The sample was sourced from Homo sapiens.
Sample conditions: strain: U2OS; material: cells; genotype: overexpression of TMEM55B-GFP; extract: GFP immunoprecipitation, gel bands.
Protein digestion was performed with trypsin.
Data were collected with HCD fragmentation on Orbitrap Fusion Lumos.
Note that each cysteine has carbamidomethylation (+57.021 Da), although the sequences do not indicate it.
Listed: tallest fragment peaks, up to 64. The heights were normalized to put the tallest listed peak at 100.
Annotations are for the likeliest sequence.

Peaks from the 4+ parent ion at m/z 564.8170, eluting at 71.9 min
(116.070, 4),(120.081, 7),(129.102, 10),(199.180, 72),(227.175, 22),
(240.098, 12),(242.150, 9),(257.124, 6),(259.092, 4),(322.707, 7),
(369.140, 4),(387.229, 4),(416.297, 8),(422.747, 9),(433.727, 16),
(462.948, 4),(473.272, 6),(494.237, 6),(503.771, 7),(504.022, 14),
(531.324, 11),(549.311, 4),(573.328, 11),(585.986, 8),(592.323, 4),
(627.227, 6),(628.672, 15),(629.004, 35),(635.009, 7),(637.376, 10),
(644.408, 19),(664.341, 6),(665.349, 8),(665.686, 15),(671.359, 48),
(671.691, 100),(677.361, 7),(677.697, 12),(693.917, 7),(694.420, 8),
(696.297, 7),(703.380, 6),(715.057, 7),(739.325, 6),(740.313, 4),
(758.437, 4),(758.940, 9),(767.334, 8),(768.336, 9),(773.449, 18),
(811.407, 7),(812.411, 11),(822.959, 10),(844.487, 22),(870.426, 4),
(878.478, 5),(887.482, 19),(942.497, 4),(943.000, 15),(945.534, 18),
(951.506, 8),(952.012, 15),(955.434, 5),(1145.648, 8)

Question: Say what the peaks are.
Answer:
416.297: y3
531.324: y4
644.408: y5
322.707: y5^2+
773.449: y6
387.229: y6^2+
844.487: y7
422.747: y7^2+
945.534: y8
473.272: y8^2+
1145.648: y10
573.328: y10^2+
637.376: y11^2+
693.917: y12^2+
462.948: y12^3+
758.437: y13^2+
822.959: y14^2+
887.482: y15^2+
951.506: y16^2+
677.361: y17^3+
715.057: y18^3+
227.175: b2
870.426: b7
129.102: y1-H2O
878.478: y15-H2O^2+
942.497: y16-H2O^2+
943.000: y16-NH3^2+
199.180: a2
242.150: internal LQ
257.124: internal QQ
259.092: internal EE
677.697: y17^3+ isotope
694.420: y12^2+ isotope
952.012: y16^2+ isotope

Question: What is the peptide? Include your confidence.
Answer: LLQQEEEIKSLTAEIDRLK
Match probability: 0.99

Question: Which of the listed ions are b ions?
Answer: b2 and b7.

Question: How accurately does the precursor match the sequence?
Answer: Theoretical m/z 564.8166; mass error +0.7 ppm.

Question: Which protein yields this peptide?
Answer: Arginine--tRNA ligase, cytoplasmic (RARS1, P54136), residues 12 to 30.

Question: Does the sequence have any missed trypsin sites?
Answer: Uncut after K9 and R17; total 2.